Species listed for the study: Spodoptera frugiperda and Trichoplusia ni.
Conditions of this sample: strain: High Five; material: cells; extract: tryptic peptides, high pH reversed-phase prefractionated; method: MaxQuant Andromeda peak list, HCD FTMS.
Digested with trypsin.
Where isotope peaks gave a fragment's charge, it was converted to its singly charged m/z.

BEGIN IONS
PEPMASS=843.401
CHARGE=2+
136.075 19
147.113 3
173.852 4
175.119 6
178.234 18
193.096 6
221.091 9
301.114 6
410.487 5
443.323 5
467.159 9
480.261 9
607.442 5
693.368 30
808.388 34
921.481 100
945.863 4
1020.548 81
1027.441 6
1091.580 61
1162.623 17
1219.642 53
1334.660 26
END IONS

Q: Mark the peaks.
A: {"Imm-Y": 136.075, "y1": 175.119, "a2": 193.096, "b2": 221.091, "b4": 467.159, "y4": 480.261, "y6": 693.368, "y7": 808.388, "y8": 921.481, "y9": 1020.548, "y10": 1091.580, "y11": 1162.623, "y12": 1219.642, "y13": 1334.660}

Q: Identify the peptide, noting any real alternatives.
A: {"YGMDGAAVLDNVAYAR": 0.99}

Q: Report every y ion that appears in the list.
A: y1, y4, y6, y7, y8, y9, y10, y11, y12 and y13.